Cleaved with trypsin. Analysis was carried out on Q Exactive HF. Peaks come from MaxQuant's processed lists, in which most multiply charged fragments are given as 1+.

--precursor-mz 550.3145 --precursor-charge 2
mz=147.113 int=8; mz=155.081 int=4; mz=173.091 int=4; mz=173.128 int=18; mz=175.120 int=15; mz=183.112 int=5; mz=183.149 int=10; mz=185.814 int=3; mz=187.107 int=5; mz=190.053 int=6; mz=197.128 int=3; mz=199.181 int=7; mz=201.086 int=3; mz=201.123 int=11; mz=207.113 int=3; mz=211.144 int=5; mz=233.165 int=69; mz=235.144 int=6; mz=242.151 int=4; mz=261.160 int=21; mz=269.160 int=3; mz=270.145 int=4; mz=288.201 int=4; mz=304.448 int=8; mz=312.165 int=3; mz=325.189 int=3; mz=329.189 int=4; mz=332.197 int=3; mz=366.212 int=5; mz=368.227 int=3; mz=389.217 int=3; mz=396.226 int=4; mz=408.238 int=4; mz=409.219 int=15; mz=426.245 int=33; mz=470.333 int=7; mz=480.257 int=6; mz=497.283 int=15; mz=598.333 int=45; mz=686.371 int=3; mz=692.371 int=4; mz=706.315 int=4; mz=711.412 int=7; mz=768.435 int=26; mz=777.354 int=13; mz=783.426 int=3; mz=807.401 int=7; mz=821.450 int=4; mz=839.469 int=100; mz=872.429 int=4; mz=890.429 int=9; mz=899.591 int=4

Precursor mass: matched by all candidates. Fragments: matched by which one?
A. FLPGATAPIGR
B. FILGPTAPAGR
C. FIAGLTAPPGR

C - FIAGLTAPPGR.

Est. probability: 99%
Peak annotations: 155.081 = int. PG, 173.091 = int. TA, 175.120 = y1, 233.165 = a2, 242.151 = int. IAG, 261.160 = b2, 270.145 = int. TAP, 312.165 = y3-NH3, 329.189 = y3, 332.197 = b3, 389.217 = b4, 408.238 = y4-H2O, 409.219 = y4-NH3, 426.245 = y4, 480.257 = y5-NH3, 497.283 = y5, 598.333 = y6, 711.412 = y7, 768.435 = y8, 821.450 = y9-H2O, 839.469 = y9